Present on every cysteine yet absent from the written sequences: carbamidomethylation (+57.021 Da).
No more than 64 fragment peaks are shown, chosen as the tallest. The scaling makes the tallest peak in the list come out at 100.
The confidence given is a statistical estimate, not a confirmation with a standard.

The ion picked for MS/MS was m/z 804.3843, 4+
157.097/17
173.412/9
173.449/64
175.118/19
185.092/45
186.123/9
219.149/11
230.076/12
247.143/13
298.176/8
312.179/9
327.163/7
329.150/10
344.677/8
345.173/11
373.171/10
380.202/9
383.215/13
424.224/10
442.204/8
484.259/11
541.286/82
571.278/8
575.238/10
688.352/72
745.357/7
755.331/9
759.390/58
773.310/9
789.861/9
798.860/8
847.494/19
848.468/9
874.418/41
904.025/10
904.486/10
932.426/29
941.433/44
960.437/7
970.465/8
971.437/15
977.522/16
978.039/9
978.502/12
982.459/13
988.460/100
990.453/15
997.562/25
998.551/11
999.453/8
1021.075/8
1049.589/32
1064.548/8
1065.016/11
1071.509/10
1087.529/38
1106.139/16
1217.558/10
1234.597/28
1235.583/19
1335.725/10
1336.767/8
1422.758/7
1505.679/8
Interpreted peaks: 175.118: y1 +R, 312.179: y2 +H, 383.215: y3 +A, 484.259: y4 +T, 541.286: y5 +G, 688.352: y6 +F, 344.677: y6^2, 759.390: y7 +A, 380.202: y7^2, 874.418: y8 +D, 988.460: y9 +N, 1087.529: y10 +V, 1234.597: y11 +F, 345.173: b3 +ESK, 575.238: b5 +N(deam)D, 798.860: b14^2, 941.433: b17^2 +LGD, 970.465: y9-18, 971.437: y9-17, 1217.558: y11-17, 327.163: b3-18, 1071.509: b10-18, 789.861: b14-18^2, 932.426: b17-18^2, 982.459: b18-17^2, 186.123: internal-GK, 219.149: internal-VF-28, 230.076: internal-ND, 247.143: internal-VF, 373.171: internal-SLGD
Peptide matches: {"ESKN(deam)DSELGKYWASLGDVFVNDAFGTAHR": "moderate"}
Observed mass: 3213.508 Da

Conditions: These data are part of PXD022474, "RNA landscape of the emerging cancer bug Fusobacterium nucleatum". Taxon: Fusobacterium nucleatum subsp. nucleatum ATCC 23726. Sample conditions: strain: ATCC 23726. Digestion was done with trypsin. Fragmentation by HCD; spectra measured on Orbitrap Fusion.